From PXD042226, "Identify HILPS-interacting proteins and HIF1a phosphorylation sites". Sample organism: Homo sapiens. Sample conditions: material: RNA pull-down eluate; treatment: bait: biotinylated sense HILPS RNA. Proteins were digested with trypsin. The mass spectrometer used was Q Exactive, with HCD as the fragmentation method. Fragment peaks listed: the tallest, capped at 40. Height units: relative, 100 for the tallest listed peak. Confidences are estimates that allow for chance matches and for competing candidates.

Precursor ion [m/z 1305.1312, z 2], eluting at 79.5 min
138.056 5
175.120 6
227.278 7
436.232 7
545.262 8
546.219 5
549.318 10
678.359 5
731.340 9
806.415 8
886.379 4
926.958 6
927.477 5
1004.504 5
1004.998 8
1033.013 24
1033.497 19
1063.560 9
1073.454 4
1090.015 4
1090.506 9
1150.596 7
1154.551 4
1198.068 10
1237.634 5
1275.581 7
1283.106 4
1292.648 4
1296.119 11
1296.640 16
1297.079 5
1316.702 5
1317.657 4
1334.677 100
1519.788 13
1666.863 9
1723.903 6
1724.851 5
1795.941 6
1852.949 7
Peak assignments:
- 175.120: y1+
- 436.232: y3+
- 545.262: b5+
- 546.219: PDEGF internal
- 549.318: y4+
- 678.359: y5+
- 731.340: PDEGFK(cam) internal
- 806.415: y6+
- 886.379: b8+
- 926.958: y16++
- 1033.013: y18++
- 1063.560: y9+
- 1073.454: b10-NH3+
- 1090.015: y19++
- 1150.596: y10+
- 1154.551: y20++
- 1198.068: y21++
- 1237.634: y11+
- 1275.581: b11+
- 1296.119: precursor-H2O++
- 1296.640: precursor-NH3++
- 1317.657: y12-NH3+
- 1334.677: y12+
- 1519.788: y13+
- 1666.863: y14+
- 1723.903: y15+
- 1852.949: y16+
Likeliest peptide: ITSENPDEGFK(cam)PSSGTVQELNFR
Probability: 0.90
Modified residues: carbamidomethylation on K11; Elemental formula: C112H173N31O41; Calculated monoisotopic mass: 2608.2405 Da; Precursor mass error: +2.8 ppm; Cleavages seen: 17 of 22; Residues whose order the peaks leave open: I1-T2, P6-D7, G15-V17, N21-F22